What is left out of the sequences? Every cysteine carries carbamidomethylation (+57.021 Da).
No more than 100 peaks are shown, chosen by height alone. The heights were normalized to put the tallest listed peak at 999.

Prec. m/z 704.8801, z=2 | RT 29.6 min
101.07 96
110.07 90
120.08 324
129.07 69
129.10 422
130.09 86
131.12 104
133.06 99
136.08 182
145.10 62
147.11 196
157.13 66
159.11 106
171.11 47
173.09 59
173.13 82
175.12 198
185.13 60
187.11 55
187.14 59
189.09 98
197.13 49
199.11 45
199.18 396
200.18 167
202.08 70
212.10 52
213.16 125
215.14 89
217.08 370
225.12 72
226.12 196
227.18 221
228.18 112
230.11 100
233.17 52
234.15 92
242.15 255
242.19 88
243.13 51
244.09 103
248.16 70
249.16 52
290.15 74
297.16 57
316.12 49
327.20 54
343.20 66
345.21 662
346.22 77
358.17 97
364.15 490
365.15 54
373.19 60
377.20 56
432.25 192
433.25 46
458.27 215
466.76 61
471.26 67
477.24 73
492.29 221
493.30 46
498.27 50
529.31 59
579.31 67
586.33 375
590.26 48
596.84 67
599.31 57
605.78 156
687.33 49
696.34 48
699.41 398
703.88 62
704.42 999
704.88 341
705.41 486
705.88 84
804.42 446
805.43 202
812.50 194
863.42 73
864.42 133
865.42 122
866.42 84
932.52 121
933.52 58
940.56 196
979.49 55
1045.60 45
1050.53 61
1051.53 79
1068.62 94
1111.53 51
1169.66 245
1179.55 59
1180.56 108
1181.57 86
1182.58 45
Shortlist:
#1 SEFLKPQFPTSK (0.99)
Mods: none
Monoisotopic mass: 1407.7398 Da
Share of listed intensity explained: 29%
Backbone bonds with an ion: 8 of 11
Precursor neutral mass: 1407.746 Da
Annotated peaks:
147.11: y1
234.15: y2
432.25: y4
579.31: y5
804.42: y7
932.52: y8
466.76: y8²⁺
1045.60: y9
596.84: y10²⁺
217.08: b2
364.15: b3
477.24: b4
129.10: y1-H2O
130.09: y1-NH3
189.09: a2
704.88: parent²⁺
373.19: internal PQF
101.07: immonium Q
120.08: immonium F
365.15: b3 isotope
433.25: y4 isotope
805.43: y7 isotope
933.52: y8 isotope

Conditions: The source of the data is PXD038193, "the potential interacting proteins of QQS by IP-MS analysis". This one is from Arabidopsis thaliana. Sample conditions: material: anthers; time: flower stage 12-15; genotype: QQS overexpression (35S:QQS-GFP); extract: anti-GFP immunoprecipitation. The peptides come from proteins digested with trypsin. MS/MS on LTQ, fragmentation by HCD.